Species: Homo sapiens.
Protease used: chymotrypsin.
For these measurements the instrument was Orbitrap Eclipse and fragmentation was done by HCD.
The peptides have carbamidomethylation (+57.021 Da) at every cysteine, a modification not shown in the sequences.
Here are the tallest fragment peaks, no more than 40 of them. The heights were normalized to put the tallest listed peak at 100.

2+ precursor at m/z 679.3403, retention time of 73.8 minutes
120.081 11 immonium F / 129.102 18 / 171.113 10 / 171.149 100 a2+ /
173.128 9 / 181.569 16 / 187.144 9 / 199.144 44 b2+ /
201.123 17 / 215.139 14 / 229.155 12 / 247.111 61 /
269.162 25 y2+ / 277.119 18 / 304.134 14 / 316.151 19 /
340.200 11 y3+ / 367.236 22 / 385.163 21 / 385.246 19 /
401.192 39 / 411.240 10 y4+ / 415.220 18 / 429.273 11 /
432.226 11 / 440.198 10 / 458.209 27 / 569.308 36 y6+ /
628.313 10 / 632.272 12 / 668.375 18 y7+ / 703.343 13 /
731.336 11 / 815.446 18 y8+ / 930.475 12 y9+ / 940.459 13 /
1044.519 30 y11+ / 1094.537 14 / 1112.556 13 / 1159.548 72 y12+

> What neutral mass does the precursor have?
Neutral mass: 1356.666 Da; formula: (m/z − 1.00728) × 2.

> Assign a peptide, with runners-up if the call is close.
  VVDGGDFVGTAAHL | 99%

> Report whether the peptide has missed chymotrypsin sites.
1, located after F7.